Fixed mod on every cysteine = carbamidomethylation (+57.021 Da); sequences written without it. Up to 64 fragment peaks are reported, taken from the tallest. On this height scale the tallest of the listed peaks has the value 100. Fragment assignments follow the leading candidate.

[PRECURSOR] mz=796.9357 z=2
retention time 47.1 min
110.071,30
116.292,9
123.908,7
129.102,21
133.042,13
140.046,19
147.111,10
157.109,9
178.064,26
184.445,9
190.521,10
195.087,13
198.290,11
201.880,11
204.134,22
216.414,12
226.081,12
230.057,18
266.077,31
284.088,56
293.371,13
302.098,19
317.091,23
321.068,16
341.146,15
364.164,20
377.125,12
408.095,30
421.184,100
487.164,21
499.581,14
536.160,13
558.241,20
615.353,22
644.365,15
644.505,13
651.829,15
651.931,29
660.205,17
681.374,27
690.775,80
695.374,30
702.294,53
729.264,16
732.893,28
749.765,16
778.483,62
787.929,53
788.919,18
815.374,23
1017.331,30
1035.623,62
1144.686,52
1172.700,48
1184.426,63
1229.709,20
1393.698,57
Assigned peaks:
- immonium H, 110.071
- y1-H2O+, 129.102
- immonium C(cam), 133.042
- y1+, 147.111
- y2+, 204.134
- y3+, 364.164
- y4+, 421.184
- y5+, 558.241
- b12++, 615.353
- b13++, 695.374
- y7+, 702.294
- b7+, 778.483
- precursor-H2O++, 787.929
- y8+, 815.374
- b10+, 1035.623
- a11+, 1144.686
- b11+, 1172.700
- b12+, 1229.709
Call: RPLNIAIIGSHGCGK (confident, 99%)
Calculated monoisotopic mass: 1591.8617 Da
Error: -3.0 ppm
Share of listed intensity explained: 44%
Bonds covered: 7 of 14
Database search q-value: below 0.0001
Measured neutral mass: 1591.857 Da
Stretches of unproven order: R1-I7, G9-S10

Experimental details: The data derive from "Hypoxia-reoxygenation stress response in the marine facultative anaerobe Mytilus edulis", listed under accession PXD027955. The origin of the sample is Mytilus edulis. The proteins had been digested by trypsin. Analysis was carried out on Q Exactive.